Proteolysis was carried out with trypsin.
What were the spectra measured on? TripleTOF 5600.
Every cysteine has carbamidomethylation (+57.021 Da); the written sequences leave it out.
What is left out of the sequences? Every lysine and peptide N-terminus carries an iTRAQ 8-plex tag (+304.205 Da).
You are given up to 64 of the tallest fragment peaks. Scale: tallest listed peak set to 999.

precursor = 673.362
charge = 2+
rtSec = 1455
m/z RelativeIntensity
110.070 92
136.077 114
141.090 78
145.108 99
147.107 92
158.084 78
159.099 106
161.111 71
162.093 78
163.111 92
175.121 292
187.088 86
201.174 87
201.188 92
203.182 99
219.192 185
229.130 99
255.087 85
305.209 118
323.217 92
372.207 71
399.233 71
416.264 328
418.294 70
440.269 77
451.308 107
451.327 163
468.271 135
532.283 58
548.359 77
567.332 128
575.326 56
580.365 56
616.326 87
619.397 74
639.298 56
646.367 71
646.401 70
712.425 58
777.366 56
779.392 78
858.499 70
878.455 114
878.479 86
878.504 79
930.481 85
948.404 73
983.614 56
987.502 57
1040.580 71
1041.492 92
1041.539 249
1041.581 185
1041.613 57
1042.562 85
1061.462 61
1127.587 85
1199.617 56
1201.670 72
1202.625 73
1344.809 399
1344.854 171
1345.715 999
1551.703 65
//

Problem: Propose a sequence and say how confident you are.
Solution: YVTFDGLAR - high

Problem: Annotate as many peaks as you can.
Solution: immonium Y (136.077) | y1 (175.121) | y2-NH3 (229.130) | whole tag (305.209) | y4-NH3 (399.233) | y4 (416.264) | a1 (440.269) | b1 (468.271) | b2 (567.332) | y7 (779.392) | y8 (878.479) | b5 (930.481) | b6 (987.502)

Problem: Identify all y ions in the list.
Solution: y1, y4, y7 and y8.

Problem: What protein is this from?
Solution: NAD-dependent epimerase/dehydratase domain-containing protein (Ahy_A02g009633, A0A445EHL4), residues 284 to 292; it is shared, with other genes numbering 1.

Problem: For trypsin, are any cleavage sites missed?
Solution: No, none.